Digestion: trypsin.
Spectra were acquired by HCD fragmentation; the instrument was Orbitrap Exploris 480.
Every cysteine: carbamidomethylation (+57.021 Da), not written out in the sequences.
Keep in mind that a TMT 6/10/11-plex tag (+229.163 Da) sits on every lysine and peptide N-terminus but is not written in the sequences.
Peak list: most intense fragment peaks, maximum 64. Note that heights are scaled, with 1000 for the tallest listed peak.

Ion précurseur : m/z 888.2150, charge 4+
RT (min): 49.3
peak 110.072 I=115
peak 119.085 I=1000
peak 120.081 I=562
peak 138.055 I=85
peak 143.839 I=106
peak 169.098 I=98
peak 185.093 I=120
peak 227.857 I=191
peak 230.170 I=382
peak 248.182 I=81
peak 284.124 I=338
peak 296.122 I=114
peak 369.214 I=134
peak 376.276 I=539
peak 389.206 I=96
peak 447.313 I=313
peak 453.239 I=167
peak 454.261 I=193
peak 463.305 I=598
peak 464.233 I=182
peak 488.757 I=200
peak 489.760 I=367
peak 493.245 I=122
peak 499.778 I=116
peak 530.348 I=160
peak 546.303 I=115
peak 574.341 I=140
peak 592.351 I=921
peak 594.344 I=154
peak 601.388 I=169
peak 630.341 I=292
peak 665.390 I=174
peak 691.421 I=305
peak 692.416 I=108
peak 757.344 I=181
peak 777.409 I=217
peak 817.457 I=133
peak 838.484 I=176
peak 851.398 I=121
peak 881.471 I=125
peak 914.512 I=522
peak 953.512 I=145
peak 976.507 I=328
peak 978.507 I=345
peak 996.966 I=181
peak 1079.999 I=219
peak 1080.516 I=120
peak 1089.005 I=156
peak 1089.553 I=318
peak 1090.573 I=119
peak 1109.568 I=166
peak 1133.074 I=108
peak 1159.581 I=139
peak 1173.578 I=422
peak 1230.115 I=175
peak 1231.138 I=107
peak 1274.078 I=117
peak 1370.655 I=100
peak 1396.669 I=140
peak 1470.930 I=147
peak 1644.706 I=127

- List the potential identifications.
  GQSQFQALCFVTQLQHNEIIPSEAM[Oxidation]AK, confident, 99%

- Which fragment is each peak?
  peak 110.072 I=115 immonium H
peak 119.085 I=1000 none
peak 120.081 I=562 immonium F
peak 138.055 I=85 none
peak 143.839 I=106 none
peak 169.098 I=98 none
peak 185.093 I=120 none
peak 227.857 I=191 none
peak 230.170 I=382 tag ion
peak 248.182 I=81 none
peak 284.124 I=338 none
peak 296.122 I=114 none
peak 369.214 I=134 none
peak 376.276 I=539 y1
peak 389.206 I=96 y5-NH3++
peak 447.313 I=313 y2
peak 453.239 I=167 none
peak 454.261 I=193 none
peak 463.305 I=598 none
peak 464.233 I=182 none
peak 488.757 I=200 none
peak 489.760 I=367 y7++
peak 493.245 I=122 none
peak 499.778 I=116 none
peak 530.348 I=160 y3-CH4SO
peak 546.303 I=115 y8++
peak 574.341 I=140 none
peak 592.351 I=921 none
peak 594.344 I=154 y3
peak 601.388 I=169 y4-CH4SO
peak 630.341 I=292 b4
peak 665.390 I=174 y4
peak 691.421 I=305 none
peak 692.416 I=108 none
peak 757.344 I=181 none
peak 777.409 I=217 b5
peak 817.457 I=133 y6-CH4SO
peak 838.484 I=176 none
peak 851.398 I=121 none
peak 881.471 I=125 y6
peak 914.512 I=522 y7-CH4SO
peak 953.512 I=145 none
peak 976.507 I=328 b7
peak 978.507 I=345 y7
peak 996.966 I=181 none
peak 1079.999 I=219 none
peak 1080.516 I=120 none
peak 1089.005 I=156 none
peak 1089.553 I=318 none
peak 1090.573 I=119 none
peak 1109.568 I=166 none
peak 1133.074 I=108 none
peak 1159.581 I=139 none
peak 1173.578 I=422 b18++
peak 1230.115 I=175 b19++
peak 1231.138 I=107 y19++
peak 1274.078 I=117 none
peak 1370.655 I=100 none
peak 1396.669 I=140 b10
peak 1470.930 I=147 none
peak 1644.706 I=127 none

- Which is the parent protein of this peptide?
  Out at first protein homolog (OAF, Q86UD1), residues 93 to 119.

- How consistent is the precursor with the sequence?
  That is an error of +4.1 ppm, since the calculated m/z is 888.2113.

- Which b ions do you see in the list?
  b4, b5, b7, b10, b18 and b19.